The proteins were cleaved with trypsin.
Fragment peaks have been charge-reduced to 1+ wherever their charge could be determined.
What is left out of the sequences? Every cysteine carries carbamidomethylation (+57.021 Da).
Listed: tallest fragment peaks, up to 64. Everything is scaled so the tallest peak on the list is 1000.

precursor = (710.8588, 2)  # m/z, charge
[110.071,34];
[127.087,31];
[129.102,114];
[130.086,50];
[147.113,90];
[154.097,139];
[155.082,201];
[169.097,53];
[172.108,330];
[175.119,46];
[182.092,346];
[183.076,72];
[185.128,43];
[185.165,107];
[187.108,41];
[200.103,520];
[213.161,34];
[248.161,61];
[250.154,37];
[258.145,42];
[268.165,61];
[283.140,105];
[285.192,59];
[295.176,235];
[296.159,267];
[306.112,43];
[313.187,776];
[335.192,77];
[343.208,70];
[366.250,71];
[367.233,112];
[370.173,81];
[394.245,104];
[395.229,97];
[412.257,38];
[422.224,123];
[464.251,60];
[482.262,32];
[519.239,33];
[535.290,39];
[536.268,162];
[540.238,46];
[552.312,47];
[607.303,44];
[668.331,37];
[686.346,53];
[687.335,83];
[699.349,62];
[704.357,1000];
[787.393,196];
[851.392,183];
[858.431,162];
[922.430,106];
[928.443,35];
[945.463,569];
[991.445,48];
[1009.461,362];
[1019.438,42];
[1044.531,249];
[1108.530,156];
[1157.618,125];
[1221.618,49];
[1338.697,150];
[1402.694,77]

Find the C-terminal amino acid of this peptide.
It is lysine (K).

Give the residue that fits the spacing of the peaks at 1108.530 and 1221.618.
Observed 113.088, residue mass 113.084, matched to leucine or isoleucine (L/I).

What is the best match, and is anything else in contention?
QALVSAM(+15.99)PANSSTK, probability 99%

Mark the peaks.
129.102 [y1-H2O]; 130.086 [y1-NH3]; 147.113 [y1]; 169.097 [internal-PA]; 172.108 [a2]; 182.092 [b2-H2O]; 183.076 [b2-NH3]; 185.128 [internal-AL]; 185.165 [internal-LV-CO]; 187.108 [internal-VS]; 200.103 [b2]; 213.161 [internal-LV]; 248.161 [y2]; 258.145 [internal-VSA]; 283.140 [internal-PAN]; 285.192 [a3]; 295.176 [b3-H2O]; 296.159 [b3-NH3]; 306.112 [internal-SAM(+15.99)]; 313.187 [b3]; 335.192 [y3]; 370.173 [internal-PANS]; 394.245 [b4-H2O]; 395.229 [b4-NH3]; 412.257 [b4]; 422.224 [y4]; 482.262 [b5-NH3]; 519.239 [y5-NH3]; 536.268 [y5]; 552.312 [b6-H2O]; 607.303 [y6]; 686.346 [y7-H2O]; 687.335 [y7-NH3]; 699.349 [b7-H2O]; 704.357 [y7]; 787.393 [y8-CH4SO]; 851.392 [y8]; 858.431 [y9-CH4SO]; 922.430 [y9]; 945.463 [y10-CH4SO]; 991.445 [y10-H2O]; 1009.461 [y10]; 1044.531 [y11-CH4SO]; 1108.530 [y11]; 1157.618 [y12-CH4SO]; 1221.618 [y12]

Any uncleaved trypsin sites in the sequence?
None present.

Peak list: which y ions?
y1, y2, y3, y4, y5, y6, y7, y8, y9, y10, y11 and y12.